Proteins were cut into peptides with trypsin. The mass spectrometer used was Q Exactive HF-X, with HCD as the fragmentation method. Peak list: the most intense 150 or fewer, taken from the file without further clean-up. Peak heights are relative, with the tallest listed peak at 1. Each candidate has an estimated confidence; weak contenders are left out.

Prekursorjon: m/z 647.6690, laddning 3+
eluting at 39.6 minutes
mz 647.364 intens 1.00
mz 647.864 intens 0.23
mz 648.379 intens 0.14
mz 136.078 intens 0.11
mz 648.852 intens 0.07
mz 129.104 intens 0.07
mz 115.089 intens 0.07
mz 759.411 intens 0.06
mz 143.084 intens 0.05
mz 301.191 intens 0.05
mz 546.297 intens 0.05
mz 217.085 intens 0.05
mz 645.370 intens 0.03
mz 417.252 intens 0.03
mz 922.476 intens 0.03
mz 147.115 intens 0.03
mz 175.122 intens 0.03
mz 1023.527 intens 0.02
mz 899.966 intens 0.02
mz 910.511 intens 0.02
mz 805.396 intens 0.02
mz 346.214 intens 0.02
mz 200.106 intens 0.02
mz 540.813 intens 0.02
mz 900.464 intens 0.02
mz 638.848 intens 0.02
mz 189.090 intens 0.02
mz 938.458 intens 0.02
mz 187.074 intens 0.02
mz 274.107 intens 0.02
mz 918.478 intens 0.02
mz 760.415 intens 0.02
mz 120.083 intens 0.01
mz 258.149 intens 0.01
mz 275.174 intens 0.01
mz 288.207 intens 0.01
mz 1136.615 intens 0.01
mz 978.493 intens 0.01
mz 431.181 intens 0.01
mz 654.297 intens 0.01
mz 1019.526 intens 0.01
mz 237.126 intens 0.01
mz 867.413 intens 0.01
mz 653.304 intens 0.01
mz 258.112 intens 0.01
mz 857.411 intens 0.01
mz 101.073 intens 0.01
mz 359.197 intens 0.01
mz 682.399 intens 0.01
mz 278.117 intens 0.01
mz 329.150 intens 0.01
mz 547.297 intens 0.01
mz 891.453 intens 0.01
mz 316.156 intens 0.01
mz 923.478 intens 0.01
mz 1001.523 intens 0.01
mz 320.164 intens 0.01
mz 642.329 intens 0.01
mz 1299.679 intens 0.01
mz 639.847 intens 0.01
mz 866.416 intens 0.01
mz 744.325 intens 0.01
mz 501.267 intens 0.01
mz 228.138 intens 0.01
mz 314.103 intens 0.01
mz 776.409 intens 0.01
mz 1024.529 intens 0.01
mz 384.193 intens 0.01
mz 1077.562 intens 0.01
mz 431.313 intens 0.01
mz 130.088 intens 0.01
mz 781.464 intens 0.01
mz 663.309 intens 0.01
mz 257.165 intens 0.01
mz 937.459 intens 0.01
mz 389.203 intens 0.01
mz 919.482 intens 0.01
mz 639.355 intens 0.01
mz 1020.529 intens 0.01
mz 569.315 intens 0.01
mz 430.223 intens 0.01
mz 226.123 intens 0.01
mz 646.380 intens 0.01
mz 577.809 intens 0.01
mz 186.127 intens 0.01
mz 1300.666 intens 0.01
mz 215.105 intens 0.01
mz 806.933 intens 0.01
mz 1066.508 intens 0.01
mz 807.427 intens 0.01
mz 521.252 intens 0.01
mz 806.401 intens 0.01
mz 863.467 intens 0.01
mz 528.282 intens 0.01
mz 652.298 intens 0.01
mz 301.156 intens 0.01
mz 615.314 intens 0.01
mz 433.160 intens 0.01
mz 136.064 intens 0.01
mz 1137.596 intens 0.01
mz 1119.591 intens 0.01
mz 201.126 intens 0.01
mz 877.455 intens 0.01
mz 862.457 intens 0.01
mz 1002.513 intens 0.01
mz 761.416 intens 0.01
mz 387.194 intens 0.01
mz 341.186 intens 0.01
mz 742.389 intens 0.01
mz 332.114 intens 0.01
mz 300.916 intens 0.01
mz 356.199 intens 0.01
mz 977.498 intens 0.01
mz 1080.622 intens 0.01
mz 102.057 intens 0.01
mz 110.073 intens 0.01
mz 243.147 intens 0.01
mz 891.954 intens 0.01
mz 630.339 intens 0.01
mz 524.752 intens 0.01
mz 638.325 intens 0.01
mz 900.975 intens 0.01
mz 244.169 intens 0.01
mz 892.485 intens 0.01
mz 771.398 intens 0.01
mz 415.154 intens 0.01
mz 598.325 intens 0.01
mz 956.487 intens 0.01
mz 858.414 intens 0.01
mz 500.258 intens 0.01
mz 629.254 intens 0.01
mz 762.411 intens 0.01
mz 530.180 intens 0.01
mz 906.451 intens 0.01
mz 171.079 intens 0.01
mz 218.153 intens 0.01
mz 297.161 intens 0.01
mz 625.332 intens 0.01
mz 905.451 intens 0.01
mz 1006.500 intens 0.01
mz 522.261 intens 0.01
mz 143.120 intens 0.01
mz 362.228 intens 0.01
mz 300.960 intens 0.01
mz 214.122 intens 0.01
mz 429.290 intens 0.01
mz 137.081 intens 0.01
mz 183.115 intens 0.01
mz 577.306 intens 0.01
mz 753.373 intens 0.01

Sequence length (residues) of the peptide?
It has 18 residues.

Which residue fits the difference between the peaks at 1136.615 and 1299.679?
The match is tyrosine (Y): gap 163.064, residue mass 163.063.

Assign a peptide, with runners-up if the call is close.
AAGEANKYLTYNVEAAQK
Reliability: 99%

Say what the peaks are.
147.12 = y1; 275.17 = y2; 346.21 = y3; 417.25 = y4; 546.30 = y5; 645.37 = y6; 759.41 = y7; 922.48 = y8; 1023.53 = y9; 1136.62 = y10; 1299.68 = y11; 806.93 = y14(2+); 899.97 = y16(2+); 143.08 = b2; 200.11 = b3; 329.15 = b4; 642.33 = b7; 805.40 = b8; 918.48 = b9; 1019.53 = b10; 129.10 = y1-H2O; 130.09 = y1-NH3; 257.17 = y2-H2O; 258.15 = y2-NH3; 528.28 = y5-H2O; 742.39 = y7-NH3; 905.45 = y8-NH3; 1006.50 = y9-NH3; 1119.59 = y10-NH3; 862.46 = y15-H2O(2+); 891.45 = y16-NH3(2+); 1001.52 = b10-H2O; 1002.51 = b10-NH3; 501.27 = b10-H2O(2+); 115.09 = a2; 301.16 = a4; 186.13 = internal NV-CO; 187.07 = internal GE; 214.12 = internal NV; 243.15 = internal NK; 258.11 = internal AGE; 278.12 = internal YN; 101.07 = imm. Q; 102.06 = imm. E; 136.08 = imm. Y; 137.08 = imm. Y iso1; 547.30 = y5 iso1; 760.42 = y7 iso1; 761.42 = y7 iso2; 806.40 = b8 iso1; 891.95 = y16-NH3(2+) iso1; 900.46 = y16(2+) iso1; 906.45 = y8-NH3 iso1; 919.48 = b9 iso1; 923.48 = y8 iso1; 1020.53 = b10 iso1; 1024.53 = y9 iso1

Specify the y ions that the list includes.
y1, y2, y3, y4, y5, y6, y7, y8, y9, y10, y11, y14 and y16.

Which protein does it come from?
Peptide ABC transporter substrate-binding protein (oppA, A0A1D2KMJ9, Brochothrix thermosphacta), residues 364 to 381.

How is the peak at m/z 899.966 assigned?
m/z 899.966 is y16(2+): the last 16 residues (GEANKYLTYNVEAAQK), charge 2+.